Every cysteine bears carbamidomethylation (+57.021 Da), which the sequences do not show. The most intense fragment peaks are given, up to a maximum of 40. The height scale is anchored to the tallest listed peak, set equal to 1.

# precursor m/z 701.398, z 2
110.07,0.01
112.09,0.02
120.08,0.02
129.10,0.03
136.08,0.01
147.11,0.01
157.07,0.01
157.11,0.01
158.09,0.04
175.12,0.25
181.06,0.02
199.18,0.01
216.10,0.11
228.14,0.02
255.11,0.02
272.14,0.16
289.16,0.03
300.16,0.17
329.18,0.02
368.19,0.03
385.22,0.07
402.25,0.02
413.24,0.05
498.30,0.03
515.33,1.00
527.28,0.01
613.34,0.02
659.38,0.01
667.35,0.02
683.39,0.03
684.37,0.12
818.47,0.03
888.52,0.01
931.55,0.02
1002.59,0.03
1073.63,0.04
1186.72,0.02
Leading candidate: SQIAALSEDIVKK
Estimated confidence: probable, 90%
Other candidates: n/a
Calculated monoisotopic mass: 1400.7875 Da
Intensity explained: 12%
Cleavages seen: 6 of 12
Order taken from the database: S1-Q2, S7-K12
Interpreted peaks:
y1-H2O 129.10
y1 147.11
b2 216.10
b3 329.18
y7 818.47
y8 931.55
y9 1002.59
y10 1073.63
y11 1186.72

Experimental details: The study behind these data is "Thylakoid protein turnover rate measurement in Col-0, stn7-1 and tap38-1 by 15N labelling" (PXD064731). This one is from Arabidopsis thaliana. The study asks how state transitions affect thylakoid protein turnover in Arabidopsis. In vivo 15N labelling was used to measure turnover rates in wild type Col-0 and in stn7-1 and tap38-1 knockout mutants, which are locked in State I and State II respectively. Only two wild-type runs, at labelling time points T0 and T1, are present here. enzyme=trypsin. Fragmentation was carried out by HCD, with Orbitrap Exploris 240 as the instrument.